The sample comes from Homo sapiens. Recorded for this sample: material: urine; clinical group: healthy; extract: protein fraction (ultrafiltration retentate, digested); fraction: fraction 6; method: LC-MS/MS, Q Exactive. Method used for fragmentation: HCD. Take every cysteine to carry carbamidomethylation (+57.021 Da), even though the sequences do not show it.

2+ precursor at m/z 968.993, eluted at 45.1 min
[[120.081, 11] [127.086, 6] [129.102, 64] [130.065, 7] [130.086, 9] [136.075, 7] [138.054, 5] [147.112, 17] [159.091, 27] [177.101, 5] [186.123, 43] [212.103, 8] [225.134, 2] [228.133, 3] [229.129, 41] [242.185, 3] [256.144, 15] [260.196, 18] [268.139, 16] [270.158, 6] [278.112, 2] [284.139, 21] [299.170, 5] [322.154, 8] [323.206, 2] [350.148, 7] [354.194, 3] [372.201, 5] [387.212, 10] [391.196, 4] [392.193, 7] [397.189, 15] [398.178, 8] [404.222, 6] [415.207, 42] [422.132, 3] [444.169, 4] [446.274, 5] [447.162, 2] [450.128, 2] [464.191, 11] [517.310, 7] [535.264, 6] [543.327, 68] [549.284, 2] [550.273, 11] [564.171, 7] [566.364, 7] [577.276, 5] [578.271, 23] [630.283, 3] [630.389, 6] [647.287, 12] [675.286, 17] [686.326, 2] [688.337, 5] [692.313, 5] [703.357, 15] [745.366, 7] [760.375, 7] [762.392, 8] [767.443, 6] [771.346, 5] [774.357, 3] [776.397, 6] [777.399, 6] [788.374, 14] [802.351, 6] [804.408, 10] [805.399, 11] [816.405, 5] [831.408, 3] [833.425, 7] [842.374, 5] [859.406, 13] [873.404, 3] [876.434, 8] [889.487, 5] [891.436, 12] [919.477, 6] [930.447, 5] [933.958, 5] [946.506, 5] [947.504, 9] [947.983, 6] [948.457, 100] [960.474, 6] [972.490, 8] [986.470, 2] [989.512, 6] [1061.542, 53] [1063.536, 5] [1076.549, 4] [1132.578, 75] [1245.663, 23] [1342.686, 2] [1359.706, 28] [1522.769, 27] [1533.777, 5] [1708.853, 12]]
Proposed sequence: [Carbamyl]-GKWYNLAIGSTCPWLK, probability 99%
Formula: C90H133N23O23S
Peak labels: 129.102 y1-H2O | 130.086 y1-NH3 | 136.075 imm Y | 147.112 y1 | 159.091 imm W | 212.103 b2-NH3 | 228.133 NL internal | 229.129 b2 | 242.185 y2-H2O | 256.144 PW-CO internal | 260.196 y2 | 278.112 YN internal | 284.139 PW internal | 299.170 NLA internal | 322.154 WY-CO internal | 350.148 WY internal | 387.212 a3 | 391.196 YNL internal | 398.178 b3-NH3 | 415.207 b3 | 444.169 CPW internal | 446.274 y3 | 464.191 WYN internal | 543.327 y4 | 550.273 a4 | 577.276 WYNL internal | 578.271 b4 | 675.286 b5-NH3 | 686.326 y5-NH3 | 692.313 b5 | 703.357 y5 | 777.399 a6 | 788.374 b6-NH3 | 804.408 y6 | 805.399 b6 | 859.406 b7-NH3 | 876.434 b7 | 891.436 y7 | 930.447 y8-H2O | 948.457 y8 | 960.474 precursor-NH3 2+ | 972.490 b8-NH3 | 989.512 b8 | 1061.542 y9 | 1132.578 y10 | 1245.663 y11 | 1342.686 y12-NH3 | 1359.706 y12 | 1522.769 y13 | 1708.853 y14